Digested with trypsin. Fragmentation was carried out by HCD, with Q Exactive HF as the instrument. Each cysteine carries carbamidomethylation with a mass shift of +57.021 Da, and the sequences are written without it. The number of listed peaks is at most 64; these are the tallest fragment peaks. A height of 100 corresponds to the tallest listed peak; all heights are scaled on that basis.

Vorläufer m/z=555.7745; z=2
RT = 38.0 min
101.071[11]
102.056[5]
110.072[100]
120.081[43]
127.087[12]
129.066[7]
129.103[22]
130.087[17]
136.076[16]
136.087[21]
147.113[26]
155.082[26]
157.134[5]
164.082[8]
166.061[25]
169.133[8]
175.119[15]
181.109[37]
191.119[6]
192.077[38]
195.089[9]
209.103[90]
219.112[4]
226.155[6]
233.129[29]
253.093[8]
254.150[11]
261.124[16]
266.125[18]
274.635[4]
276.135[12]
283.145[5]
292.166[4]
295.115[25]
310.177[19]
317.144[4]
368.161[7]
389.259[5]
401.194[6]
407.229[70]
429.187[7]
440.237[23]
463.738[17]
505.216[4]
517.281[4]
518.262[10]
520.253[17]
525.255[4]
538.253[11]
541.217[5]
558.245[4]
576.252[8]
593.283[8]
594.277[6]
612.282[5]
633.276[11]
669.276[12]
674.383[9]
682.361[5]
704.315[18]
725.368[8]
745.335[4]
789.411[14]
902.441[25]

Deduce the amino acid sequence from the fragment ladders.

The neutral mass calculated from the precursor m/z 555.7745 and charge 2+ is 1109.534 Da.

y-ion ladder, read starting at the C-terminus, from H2O plus a proton (19.018):
y1 147.113: +128.095 = K
y2 310.177: +163.064 = Y
y3 407.229: +97.052 = P
y5 682.361: +275.132 = tentatively F + Q, or K + M(+15.99), order unknown
y7 902.441: +220.080 = tentatively G + Y, order unknown
Taking the last y ion from MH+ leaves 208.10 = tentatively A + H, order unknown

b series from the N-terminal end, starting value H+ (1.007):
b2 209.103: +208.096 = tentatively A + H, order unknown
b3 266.125: +57.022 = G
b4 429.187: +163.062 = Y
b5 576.252: +147.065 = F
b6 704.315: +128.063 = Q
The gap from the last b ion to the whole peptide (MH+, less water) is 388.22, which corresponds to an open gap

The steps fix [gap 208.096]GYFQPYK, where a mass stands for residues that they leave open.

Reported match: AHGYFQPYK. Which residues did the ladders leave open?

The gap of 208.096 is AH, calculated 208.096.
Its calculated mass is 1109.529 Da, and the precursor gives 1109.534.

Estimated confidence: 99%
Interpreted peaks: y1 147.113 | y2 310.177 | y3 407.229 | y5 682.361 | y7 902.441 | y8^2 520.253 | b2 209.103 | b3 266.125 | b4 429.187 | b5 576.252 | b6 704.315 | y1-H2O 129.103 | y1-NH3 130.087 | y2-H2O 292.166 | y4-H2O 517.281 | y4-NH3 518.262 | b5-H2O 558.245 | a2 181.109 | a4 401.194 | HG internal 195.089 | PY-CO internal 233.129 | PY internal 261.124 | FQ internal 276.135 | GYF internal 368.161 | HGYF internal 505.216 | immonium Q 101.071 | immonium H 110.072 | immonium F 120.081 | immonium Y 136.076